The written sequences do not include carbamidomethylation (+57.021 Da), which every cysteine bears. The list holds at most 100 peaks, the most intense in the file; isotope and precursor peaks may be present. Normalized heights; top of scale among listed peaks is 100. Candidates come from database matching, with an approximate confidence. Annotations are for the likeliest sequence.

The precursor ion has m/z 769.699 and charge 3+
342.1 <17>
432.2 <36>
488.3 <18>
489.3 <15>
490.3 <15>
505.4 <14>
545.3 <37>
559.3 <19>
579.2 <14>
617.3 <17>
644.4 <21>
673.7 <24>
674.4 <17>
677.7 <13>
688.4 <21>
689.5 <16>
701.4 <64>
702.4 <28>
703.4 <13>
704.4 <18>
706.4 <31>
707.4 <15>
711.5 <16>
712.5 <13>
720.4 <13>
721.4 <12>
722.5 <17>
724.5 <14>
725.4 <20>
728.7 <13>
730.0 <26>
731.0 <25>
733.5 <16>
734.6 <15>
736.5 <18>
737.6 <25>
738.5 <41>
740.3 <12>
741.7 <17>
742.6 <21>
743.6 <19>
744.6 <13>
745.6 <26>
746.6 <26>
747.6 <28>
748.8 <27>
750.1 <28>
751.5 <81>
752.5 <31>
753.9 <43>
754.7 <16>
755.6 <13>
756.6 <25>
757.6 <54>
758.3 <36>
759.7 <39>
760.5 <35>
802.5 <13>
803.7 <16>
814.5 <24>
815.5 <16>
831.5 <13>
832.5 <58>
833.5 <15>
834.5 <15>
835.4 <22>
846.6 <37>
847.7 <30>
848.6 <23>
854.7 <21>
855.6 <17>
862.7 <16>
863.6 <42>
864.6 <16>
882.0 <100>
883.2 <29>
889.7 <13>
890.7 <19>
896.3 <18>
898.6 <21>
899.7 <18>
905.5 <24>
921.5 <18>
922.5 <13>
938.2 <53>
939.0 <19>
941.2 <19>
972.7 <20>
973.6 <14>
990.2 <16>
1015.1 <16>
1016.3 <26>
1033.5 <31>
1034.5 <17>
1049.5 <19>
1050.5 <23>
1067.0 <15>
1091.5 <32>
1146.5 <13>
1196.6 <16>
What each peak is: 432.2 (y3), 545.3 (y4), 644.4 (y5), 688.4 (y12++ or b7-H2O), 701.4 (y6), 702.4 (y6 iso1), 706.4 (b7), 707.4 (b7 iso1), 738.5 (b14++), 814.5 (y7-H2O), 815.5 (y7-H2O iso1), 832.5 (y7), 833.5 (y7 iso1), 835.4 (b8), 882.0 (b17++), 883.2 (y15++), 1033.5 (b10), 1034.5 (b10 iso1), 1067.0 (b20++), 1146.5 (b11)
Ranked matches:
1. MPSAVGYQ(+0.98)PTLAEEMGVLQER (confidence 90%)
Modifications: deamidation on Q8
Elemental formula: C99H159N25O34S2
Share of listed intensity explained: 27%
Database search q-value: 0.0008
Neutral mass: 2306.075 Da

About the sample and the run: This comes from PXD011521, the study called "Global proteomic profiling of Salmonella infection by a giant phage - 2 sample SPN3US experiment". The digest was prepared with trypsin. Spectrometer: LTQ Orbitrap Velos. Fragment masses are of low resolution, good to about 0.5 m/z.